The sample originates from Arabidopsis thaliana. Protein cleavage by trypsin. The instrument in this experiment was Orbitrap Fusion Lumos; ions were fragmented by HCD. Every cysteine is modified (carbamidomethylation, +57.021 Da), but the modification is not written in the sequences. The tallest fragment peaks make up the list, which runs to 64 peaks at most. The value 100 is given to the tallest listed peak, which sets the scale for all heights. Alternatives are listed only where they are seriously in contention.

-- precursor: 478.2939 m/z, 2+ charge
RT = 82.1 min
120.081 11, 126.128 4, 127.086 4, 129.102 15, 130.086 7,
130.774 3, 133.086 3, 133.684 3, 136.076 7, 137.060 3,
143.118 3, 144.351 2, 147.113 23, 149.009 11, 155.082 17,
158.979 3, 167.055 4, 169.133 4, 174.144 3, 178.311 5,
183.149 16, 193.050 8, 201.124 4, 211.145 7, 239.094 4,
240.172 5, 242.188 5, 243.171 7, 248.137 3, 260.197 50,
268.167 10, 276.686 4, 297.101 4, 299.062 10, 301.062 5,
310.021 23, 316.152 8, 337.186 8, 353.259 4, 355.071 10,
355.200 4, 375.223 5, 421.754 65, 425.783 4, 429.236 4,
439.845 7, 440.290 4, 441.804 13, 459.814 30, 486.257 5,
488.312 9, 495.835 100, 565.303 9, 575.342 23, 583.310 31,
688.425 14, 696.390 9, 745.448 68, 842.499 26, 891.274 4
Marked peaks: y1 = 147.11 | y2 = 260.20 | y3 = 375.22 | y4 = 488.31 | y5 = 575.34 | y6 = 688.43 | y7 = 745.45 | y8 = 842.50 | y8++ = 421.75 | b2 = 211.15 | b3 = 268.17 | b7 = 696.39 | y1-H2O = 129.10 | y1-NH3 = 130.09 | y2-H2O = 242.19 | y2-NH3 = 243.17 | a2 = 183.15 | a3 = 240.17 | internal PG-CO = 127.09 | internal PG = 155.08 | internal LS = 201.12 | internal SLD = 316.15 | internal PGLS = 355.20 | internal LSLD = 429.24 | internal PGLSLD = 583.31
Match: LPGLSLDLK
How sure: 0.99
Modified residues: none
Chemical formula: C44H78N10O13
Mass error: -1.8 ppm
Backbone bonds with an ion: 8 of 8
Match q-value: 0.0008
Precursor neutral mass: 954.573 Da
Order not shown by the fragments: none